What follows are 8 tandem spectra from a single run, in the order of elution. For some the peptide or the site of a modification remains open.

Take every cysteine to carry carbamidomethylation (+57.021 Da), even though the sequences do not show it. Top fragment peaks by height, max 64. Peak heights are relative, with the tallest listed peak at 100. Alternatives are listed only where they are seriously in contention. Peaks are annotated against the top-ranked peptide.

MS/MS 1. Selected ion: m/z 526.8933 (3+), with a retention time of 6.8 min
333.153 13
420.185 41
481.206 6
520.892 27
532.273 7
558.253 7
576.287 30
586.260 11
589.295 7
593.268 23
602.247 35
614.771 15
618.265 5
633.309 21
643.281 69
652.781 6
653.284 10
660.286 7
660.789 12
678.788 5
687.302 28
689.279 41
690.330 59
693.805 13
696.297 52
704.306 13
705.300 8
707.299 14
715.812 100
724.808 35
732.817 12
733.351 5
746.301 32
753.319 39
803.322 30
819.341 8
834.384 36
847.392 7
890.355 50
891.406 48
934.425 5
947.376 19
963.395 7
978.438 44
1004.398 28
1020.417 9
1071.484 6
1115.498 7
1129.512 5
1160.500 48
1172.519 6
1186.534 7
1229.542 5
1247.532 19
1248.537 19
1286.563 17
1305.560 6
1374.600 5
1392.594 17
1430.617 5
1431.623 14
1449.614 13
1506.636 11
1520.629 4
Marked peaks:
y6	481.21
y7 +H	618.27
y8 +S	705.30
y10 +GG	819.34
y12 +GS	963.40
y13 +G	1020.42
y16++ +GSR	660.79
y17++ +S	704.31
y18++ +G	732.82
z7	602.25
z8 +S	689.28
z9 +G	746.30
z10 +G	803.32
z11 +S	890.36
z12 +G	947.38
z13 +G	1004.40
z14 +R	1160.50
z15 +S	1247.53
z16++ +G	652.78
z17++ +S	696.30
z18++ +G	724.81
z19++ +G	753.32
b18++	678.79
b19++ +G	707.30
c5	333.15
c6 +S	420.19
c7 +R	576.29
c8 +G	633.31
c9 +G	690.33
c11 +SG	834.38
c12 +G	891.41
c13 +S	978.44
c14 +H	1115.50
c14++	558.25
c15 +G	1172.52
c16 +G	1229.54
c17 +G	1286.56
c18++ +S	687.30
c19 +G	1430.62
c19++	715.81
z15+H	1248.54
z16+H	1305.56
z17+H	1392.59
z18+H	1449.61
z19+H	1506.64
p-H2O+++	520.89
z16++ isotope	653.28
Sequence: GGGSGSRGGSGGSHGGGSGF (prob. 99%)
Modifications: none | Explained intensity: 84% | Backbone bonds with an ion: 19 of 19 | From protein: Keratin, type I cytoskeletal 9 (KRT9, P35527) | Protein's organism: Homo sapiens

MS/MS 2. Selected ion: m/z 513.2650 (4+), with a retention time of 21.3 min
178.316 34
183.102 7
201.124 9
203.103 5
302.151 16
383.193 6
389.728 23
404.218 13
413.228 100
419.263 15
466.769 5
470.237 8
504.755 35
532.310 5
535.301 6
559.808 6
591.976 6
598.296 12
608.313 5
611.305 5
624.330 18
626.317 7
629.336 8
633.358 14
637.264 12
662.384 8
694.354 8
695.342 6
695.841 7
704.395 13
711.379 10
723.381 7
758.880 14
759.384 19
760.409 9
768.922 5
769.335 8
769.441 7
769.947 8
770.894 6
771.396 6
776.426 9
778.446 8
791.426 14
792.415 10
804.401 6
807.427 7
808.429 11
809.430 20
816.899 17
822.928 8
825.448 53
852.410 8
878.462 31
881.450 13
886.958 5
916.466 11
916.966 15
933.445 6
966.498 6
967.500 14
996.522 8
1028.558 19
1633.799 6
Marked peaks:
z4	535.30
z7 +DPG	804.40
z8 +E	933.45
z11++ +NRW	695.34
z12++ +K	759.38
z13++ +D	816.90
z15++ +AK	916.47
b2 +TT	203.10
c4	419.26
c6 +DK	662.38
c7 +N	776.43
c8++ +R	466.77
c9++ +W	559.81
c10++ +E	624.33
c13++ +DPG	758.88
c14++ +K	822.93
c15++ +Q	886.96
c16+++ +L	629.34
z13+H	1633.80
z11++ isotope	695.84
z15++ isotope	916.97
Sequence: TTAKDKNRWEDPGKQLY (prob. 99%)
Modifications: none | Explained intensity: 24% | Backbone bonds with an ion: 12 of 16 | From protein: Complement C3 (C3, P01024) | Protein's organism: Homo sapiens

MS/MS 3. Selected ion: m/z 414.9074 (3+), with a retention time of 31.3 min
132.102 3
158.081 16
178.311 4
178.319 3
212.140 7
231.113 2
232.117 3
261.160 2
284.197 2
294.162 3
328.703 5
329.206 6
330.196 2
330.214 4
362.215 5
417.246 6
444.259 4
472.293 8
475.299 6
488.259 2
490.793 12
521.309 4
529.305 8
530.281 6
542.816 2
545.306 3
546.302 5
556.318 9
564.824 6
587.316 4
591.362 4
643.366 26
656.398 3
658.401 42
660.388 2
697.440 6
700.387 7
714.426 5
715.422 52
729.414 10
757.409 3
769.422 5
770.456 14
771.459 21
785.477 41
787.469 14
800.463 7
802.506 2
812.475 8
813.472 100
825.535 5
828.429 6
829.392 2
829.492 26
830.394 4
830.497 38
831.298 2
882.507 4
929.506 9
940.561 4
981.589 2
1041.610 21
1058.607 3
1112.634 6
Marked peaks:
y1 +L	132.10
y6	656.40
y6++	328.70
z4	444.26
z7 +EPV	769.42
z8 +L	882.51
b5	587.32
b5++	294.16
c3 +RST	362.22
c4 +L	475.30
c7 +EPV	800.46
c8 +E	929.51
c9++ +K	529.31
c10++ +A	564.82
c6-H	700.39
Sequence: RSTLEPVEKAL (prob. 90%)
Modifications: none | Explained intensity: 12% | Backbone bonds with an ion: 7 of 10

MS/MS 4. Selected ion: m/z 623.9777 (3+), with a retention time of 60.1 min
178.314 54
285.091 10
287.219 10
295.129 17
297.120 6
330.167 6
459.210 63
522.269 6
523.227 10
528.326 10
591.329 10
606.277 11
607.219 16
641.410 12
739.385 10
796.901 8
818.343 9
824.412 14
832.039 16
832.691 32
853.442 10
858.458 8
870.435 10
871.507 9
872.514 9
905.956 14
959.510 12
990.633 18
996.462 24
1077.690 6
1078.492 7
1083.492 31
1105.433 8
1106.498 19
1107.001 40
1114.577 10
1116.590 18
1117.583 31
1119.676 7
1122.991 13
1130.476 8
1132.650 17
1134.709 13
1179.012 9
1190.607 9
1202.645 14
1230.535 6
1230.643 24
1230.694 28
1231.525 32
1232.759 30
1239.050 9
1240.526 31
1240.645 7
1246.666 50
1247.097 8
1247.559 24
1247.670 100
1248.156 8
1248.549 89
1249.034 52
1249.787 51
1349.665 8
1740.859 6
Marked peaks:
z4	522.27
z14++	870.44
c5	591.33
c11	1349.67
c12++ +K	739.39
c13++ +D	796.90
c14++ +L	853.44
z14+H	1740.86
b9-H2O++	523.23
Sequence: NSIMKCDVDIRKDLY (prob. 85%)
Modifications: only the fixed ones | Explained intensity: 6% | Backbone bonds with an ion: 6 of 14

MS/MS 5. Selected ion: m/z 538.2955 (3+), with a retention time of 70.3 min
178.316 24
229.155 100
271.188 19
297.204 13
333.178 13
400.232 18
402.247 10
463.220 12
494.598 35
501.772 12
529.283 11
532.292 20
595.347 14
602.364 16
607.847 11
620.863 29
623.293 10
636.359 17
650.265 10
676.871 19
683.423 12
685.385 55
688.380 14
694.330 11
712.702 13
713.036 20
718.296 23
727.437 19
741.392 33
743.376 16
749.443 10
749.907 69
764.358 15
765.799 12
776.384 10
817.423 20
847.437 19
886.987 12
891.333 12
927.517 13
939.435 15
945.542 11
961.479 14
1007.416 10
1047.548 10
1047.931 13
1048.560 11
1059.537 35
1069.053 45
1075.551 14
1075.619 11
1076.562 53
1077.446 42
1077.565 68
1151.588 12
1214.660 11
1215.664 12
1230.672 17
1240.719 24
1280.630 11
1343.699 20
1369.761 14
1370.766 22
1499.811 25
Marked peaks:
y11	1230.67
z11	1214.66
z12 +E	1343.70
b12++	676.87
b13++ +E	741.39
c2 +RP	271.19
c3 +E	400.23
c5 +VH	636.36
c6 +L	749.44
c11	1240.72
c11++	620.86
c12 +E	1369.76
c12++	685.39
c13++ +E	749.91
z11+H	1215.66
p-H2O+++	532.29
c12 isotope	1370.77
Sequence: RPEVHLLPPPSEEL (prob. 99%)
Modifications: none | Explained intensity: 31% | Backbone bonds with an ion: 7 of 13

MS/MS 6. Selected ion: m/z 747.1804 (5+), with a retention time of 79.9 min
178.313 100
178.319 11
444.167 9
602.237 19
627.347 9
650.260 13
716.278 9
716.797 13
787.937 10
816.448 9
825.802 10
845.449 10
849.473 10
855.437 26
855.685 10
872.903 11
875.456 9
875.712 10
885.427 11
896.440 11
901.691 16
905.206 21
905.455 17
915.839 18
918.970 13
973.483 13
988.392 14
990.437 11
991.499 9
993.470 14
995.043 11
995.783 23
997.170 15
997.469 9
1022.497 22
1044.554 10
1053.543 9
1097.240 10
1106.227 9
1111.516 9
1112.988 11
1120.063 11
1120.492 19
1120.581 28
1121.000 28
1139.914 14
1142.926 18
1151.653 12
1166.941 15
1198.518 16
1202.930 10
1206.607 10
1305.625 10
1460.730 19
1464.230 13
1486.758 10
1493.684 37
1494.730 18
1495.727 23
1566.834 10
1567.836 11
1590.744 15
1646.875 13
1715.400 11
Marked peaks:
y24+++	825.80
z12++	627.35
z15++ +ALH	787.94
z16++ +D	845.45
z19++ +TVV	995.04
z25+++	849.47
z27+++ +QA	915.84
z31+++	1044.55
z33+++ +AS	1097.24
z34+++ +H	1142.93
c3 +ECH	444.17
c5 +AS	602.24
c6 +N	716.28
c9 +SQG	988.39
c14++	716.80
c17++ +AKI	872.90
c20++ +TVV	1022.50
c28+++	973.48
c33+++	1139.91
c35+++ +AE	1206.61
z8+H	816.45
Sequence: ECHASNSQGQASASAKITVVDALHEIPVKKGEGAEL (prob. 90%)
Modifications: only the fixed ones | Explained intensity: 26% | Backbone bonds with an ion: 15 of 35 | From protein: Insulin-like growth factor-binding protein 7 (IGFBP7, Q16270) | Protein's organism: Homo sapiens

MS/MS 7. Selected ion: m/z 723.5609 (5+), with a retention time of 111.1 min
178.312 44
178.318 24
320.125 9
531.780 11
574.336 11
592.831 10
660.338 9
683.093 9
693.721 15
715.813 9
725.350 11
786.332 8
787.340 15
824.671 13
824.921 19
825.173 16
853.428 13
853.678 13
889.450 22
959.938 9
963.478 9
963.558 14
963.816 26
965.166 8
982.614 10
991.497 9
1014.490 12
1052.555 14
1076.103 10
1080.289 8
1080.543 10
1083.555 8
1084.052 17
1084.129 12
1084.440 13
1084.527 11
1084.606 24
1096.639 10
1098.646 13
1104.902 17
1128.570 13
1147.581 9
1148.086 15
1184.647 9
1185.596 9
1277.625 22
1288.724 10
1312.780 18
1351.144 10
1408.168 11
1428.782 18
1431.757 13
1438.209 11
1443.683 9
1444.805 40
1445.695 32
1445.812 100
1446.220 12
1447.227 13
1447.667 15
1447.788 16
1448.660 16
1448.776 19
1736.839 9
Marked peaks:
y2 +DW	320.13
y6	660.34
z19++	1083.56
z20++ +Q	1147.58
z27+++	1014.49
c4	574.34
c8++	531.78
c12++	725.35
z19++ isotope	1084.05
z20++ isotope	1148.09
Sequence: KWIERANM[Oxidation]DGSQRERLIEEGVDVPEGLAVDW (prob. 60%)

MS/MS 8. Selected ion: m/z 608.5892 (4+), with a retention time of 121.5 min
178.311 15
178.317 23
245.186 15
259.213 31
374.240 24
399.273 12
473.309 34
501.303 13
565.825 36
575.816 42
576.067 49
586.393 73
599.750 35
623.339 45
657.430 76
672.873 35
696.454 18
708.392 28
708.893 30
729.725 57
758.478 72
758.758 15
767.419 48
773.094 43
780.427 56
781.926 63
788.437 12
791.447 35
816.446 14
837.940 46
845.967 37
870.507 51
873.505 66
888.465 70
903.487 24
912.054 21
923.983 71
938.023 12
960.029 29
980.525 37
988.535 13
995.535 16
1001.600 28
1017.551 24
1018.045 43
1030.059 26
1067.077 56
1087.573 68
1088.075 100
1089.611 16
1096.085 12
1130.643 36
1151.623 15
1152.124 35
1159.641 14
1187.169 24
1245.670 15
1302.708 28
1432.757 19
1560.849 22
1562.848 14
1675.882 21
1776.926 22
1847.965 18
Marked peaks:
y2 +IL	245.19
y14++	788.44
y18++	988.54
z4	399.27
z8	870.51
z12	1302.71
z14++ +KE	780.43
z15++ +D	837.94
z16++ +T	888.47
z17++ +A	923.98
z18++ +I	980.53
z19++ +V	1030.06
z20++ +D	1087.57
z21++ +K	1151.62
b20+++	729.73
b21+++ +I	767.42
c2 +LK	259.21
c3 +D	374.24
c4 +V	473.31
c5 +I	586.39
c6 +A	657.43
c7 +T	758.48
c8 +D	873.51
c9 +K	1001.60
c9++	501.30
c10 +E	1130.64
c10++	565.83
c11 +D	1245.67
c11++	623.34
c12++ +V	672.87
c13++ +A	708.39
c14 +F	1562.85
c14++	781.93
c15++ +K	845.97
c16++ +D	903.49
c17++ +L	960.03
c18++ +D	1017.55
c19++ +V	1067.08
c21+++ +AI	773.09
z13+H	1432.76
z14+H	1560.85
z15+H	1675.88
z16+H	1776.93
z17+H	1847.97
c13++ isotope	708.89
c18++ isotope	1018.05
z20++ isotope	1088.08
z21++ isotope	1152.12
Sequence: LKDVIATDKEDVAFKDLDVAIL (prob. 99%)
Modifications: none | Explained intensity: 84% | Backbone bonds with an ion: 21 of 21 | From protein: Malate dehydrogenase, cytoplasmic (MDH1, P40925) | Protein's organism: Homo sapiens

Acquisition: Species sampled: Homo sapiens. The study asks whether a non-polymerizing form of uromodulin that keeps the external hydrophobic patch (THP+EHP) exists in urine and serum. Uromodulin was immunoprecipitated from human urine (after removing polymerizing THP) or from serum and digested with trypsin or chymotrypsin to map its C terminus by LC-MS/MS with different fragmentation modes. Experimental condition: method: Orbitrap Fusion Lumos, chymotrypsin digest, EThcD. Protein cleavage by chymotrypsin. Fragmentation by EThcD.